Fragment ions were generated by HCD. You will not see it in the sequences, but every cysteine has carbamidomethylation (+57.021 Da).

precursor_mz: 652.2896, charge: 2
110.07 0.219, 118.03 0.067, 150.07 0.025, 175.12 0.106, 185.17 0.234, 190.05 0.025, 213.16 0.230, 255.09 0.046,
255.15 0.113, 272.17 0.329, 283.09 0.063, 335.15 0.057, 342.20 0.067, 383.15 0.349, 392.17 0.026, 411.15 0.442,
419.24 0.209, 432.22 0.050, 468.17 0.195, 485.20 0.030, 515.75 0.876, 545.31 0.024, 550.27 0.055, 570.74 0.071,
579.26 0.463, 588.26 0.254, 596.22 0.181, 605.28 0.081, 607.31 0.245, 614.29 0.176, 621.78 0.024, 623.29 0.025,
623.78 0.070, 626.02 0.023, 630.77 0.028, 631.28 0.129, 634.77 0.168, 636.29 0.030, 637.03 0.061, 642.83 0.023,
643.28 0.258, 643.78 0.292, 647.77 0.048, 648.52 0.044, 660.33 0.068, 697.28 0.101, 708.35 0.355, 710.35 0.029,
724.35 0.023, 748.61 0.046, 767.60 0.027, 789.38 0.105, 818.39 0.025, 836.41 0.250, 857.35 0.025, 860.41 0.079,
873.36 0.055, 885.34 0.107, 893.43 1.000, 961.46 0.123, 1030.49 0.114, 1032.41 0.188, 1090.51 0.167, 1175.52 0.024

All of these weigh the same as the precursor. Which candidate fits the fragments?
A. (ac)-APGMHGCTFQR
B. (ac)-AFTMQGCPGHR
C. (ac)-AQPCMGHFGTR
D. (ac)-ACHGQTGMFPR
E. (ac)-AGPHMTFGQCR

D, namely (ac)-ACHGQTGMFPR.

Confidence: almost certain
Peak annotations: imm(H) = 110.07, y1 = 175.12, y2-NH3 = 255.15, y2 = 272.17, a3 = 383.15, b3 = 411.15, y3 = 419.24, b4 = 468.17, y9²⁺ = 515.75, b5 = 596.22, y5 = 607.31, prec-H2O²⁺ = 643.28, prec-NH3²⁺ = 643.78, b6 = 697.28, y6 = 708.35, y7-H2O = 818.39, y7 = 836.41, b8 = 885.34, y8 = 893.43, y9 = 1030.49, b9 = 1032.41